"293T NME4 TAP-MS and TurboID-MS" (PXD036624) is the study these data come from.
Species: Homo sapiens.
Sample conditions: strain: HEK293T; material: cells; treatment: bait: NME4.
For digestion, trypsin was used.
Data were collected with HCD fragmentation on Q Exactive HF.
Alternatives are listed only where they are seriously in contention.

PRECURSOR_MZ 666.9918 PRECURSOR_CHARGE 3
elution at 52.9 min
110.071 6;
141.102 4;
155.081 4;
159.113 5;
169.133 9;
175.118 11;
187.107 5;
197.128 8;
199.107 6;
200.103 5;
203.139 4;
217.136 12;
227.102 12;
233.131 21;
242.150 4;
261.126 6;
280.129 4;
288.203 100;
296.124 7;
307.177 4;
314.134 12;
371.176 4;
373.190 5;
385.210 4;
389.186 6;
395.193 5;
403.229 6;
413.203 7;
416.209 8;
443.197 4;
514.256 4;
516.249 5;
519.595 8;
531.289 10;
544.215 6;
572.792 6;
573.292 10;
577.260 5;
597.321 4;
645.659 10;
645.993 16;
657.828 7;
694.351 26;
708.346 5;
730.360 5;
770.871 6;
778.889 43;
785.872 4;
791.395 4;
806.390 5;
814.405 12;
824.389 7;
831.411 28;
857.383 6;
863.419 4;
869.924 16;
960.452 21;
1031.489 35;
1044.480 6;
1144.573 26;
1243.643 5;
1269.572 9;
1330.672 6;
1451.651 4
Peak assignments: y(1) = 175.12; y(2) = 288.20; y(3) = 403.23; y(4) = 531.29; y(5) = 694.35; y(6) = 831.41; y(6)²⁺ = 416.21; y(7) = 960.45; y(8) = 1031.49; y(8)²⁺ = 516.25; y(9) = 1144.57; y(9)²⁺ = 572.79; y(10) = 1243.64; y(11) = 1330.67; y(12)²⁺ = 730.36; y(13)²⁺ = 778.89; y(14)²⁺ = 814.41; y(15)²⁺ = 869.92; b(2) = 261.13; b(4) = 443.20; y(4)-NH3 = 514.26; b(2)-CH4SO = 197.13; b(8)-CH4SO = 791.40; b(13)-NH3 = 1451.65; a(2) = 233.13; parent-CH4SO³⁺ = 645.66; int. SV-CO = 159.11; int. SV = 187.11; int. PE-CO = 199.11; int. PE = 227.10; int. Q[Ammonia-loss]AP = 280.13; int. PES-H2O = 296.12; int. PES = 314.13; int. PESV = 413.20; int. HYQD = 544.22; int. PESVLA = 597.32; H immonium = 110.07; parent-CH4SO³⁺ M+1 = 645.99
Candidates, best first:
#1 M[Oxidation]LQ[Ammonia-loss]APESVLAEHYQDLR (0.70)
Precursor neutral mass: 1997.954 Da